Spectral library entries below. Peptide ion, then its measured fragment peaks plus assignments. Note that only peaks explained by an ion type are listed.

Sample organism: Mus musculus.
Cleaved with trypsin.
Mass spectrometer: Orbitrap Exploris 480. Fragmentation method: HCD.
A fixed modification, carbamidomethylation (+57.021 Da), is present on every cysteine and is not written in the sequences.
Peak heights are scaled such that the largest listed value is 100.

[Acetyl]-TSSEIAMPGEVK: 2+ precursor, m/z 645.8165
129.102 8 y1-H2O
144.066 10 b1
147.113 11 y1
213.087 18 b2-H2O
246.182 12 y2
284.125 9 int PGE
286.104 11 int SSE-H2O
300.119 30 b3-H2O
304.115 7 int SSE
318.130 8 b3
383.192 10 int PGEV
429.161 42 b4-H2O
447.172 27 b4
529.299 94 y5
560.256 22 b5
631.293 14 b6
660.341 46 y6
731.378 100 y7
844.459 50 y8
973.508 14 y9
1060.535 7 y10
ID confidence: firm, 99%

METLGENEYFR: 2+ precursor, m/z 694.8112
120.081 18 imm. F
136.076 26 imm. Y
175.119 19 y1
233.096 28 a2
261.090 40 b2
322.186 6 y2
344.125 14 b3-H2O
362.138 23 b3
485.254 11 y3
514.249 5 y8++
614.301 5 y4
728.340 21 y5
857.377 16 y6
897.383 5 y7-NH3
914.398 100 y7
1027.484 36 y8
1128.534 56 y9
1239.556 5 y10-H2O
ID confidence: firm, 99%